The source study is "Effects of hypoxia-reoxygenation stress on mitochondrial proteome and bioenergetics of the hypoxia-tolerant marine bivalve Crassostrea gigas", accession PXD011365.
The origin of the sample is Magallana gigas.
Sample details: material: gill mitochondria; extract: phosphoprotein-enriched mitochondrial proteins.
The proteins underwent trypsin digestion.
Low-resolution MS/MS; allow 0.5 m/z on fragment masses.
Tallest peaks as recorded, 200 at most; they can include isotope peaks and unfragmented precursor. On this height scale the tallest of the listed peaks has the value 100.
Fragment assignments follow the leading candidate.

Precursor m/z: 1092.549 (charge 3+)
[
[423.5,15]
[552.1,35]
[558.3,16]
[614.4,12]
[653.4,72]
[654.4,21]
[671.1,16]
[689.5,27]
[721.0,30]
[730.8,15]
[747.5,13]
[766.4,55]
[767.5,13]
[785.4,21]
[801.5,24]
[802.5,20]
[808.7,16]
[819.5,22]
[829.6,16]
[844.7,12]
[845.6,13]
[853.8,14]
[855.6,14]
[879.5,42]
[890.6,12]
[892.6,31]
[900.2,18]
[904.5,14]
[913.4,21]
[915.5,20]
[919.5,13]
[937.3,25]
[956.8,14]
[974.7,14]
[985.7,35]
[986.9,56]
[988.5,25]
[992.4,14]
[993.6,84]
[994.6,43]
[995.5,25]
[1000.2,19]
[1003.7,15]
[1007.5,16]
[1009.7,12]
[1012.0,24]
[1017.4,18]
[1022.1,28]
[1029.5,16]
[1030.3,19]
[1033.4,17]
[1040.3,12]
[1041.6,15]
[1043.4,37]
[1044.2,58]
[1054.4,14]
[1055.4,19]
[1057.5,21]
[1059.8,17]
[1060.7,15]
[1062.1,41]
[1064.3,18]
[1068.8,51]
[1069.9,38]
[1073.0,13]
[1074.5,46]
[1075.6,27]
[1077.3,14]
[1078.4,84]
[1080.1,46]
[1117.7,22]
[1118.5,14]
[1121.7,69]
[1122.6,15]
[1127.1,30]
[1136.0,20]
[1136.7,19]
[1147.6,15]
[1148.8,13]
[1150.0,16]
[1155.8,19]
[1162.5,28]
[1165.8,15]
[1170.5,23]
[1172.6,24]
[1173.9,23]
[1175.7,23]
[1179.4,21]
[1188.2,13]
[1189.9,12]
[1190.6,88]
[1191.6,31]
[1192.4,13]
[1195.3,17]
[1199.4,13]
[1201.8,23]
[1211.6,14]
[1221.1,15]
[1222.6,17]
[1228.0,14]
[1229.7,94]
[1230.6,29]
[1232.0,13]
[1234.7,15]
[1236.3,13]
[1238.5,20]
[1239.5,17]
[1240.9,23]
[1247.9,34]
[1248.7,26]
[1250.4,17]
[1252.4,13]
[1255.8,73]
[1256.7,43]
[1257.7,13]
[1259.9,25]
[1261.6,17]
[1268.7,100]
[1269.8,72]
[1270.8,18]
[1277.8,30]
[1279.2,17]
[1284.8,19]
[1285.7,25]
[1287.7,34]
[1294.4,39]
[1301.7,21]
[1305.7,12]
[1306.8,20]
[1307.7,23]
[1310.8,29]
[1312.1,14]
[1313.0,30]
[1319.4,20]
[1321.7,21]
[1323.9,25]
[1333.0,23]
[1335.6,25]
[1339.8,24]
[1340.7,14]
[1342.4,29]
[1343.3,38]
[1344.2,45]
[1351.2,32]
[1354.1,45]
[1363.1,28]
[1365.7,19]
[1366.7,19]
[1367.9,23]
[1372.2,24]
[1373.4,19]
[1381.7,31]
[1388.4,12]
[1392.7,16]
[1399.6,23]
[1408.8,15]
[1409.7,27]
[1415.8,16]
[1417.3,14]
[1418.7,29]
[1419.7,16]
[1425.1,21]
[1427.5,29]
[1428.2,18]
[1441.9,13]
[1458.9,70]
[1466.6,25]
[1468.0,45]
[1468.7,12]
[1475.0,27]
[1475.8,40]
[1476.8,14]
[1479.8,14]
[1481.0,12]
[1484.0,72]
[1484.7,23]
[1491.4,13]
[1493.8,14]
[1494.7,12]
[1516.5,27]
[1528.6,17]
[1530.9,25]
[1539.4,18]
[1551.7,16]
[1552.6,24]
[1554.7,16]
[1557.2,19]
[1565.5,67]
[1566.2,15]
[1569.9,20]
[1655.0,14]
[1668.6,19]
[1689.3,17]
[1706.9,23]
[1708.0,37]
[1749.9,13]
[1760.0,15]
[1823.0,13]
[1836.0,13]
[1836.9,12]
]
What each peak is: 653.4 [y5], 766.4 [y6], 879.5 [y7], 993.6 [y8], 1121.7 [y9], 1268.7 [y10], 1339.8 [y11], 721.0 [y12^2+], 1569.9 [y13], 1043.4 [y18^2+], 1179.4 [y21^2+], 1229.7 [y22^2+], 1294.4 [y23^2+], 1351.2 [y24^2+], 1468.0 [y26^2+], 919.5 [b8], 1190.6 [b11], 1305.7 [b12], 1392.7 [b13], 1493.8 [b14], 747.5 [b14^2+], 1706.9 [b16], 1078.4 [b20^2+], 1255.8 [b23^2+], 1484.0 [b27^2+], 1565.5 [b28^2+], 1321.7 [y11-H2O], 988.5 [b9-H2O], 1172.6 [b11-H2O], 654.4 [y5 isotope], 767.5 [y6 isotope], 994.6 [y8 isotope], 1122.6 [y9 isotope], 1191.6 [b11 isotope], 1269.8 [y10 isotope], 1340.7 [y11 isotope], 1494.7 [b14 isotope]
Putative peptide: NNLSFIETSALDSTNVETAFQNILTEIYK
Assignment confidence: firm
Alternatives: none in contention
Bonds covered: 20 of 28
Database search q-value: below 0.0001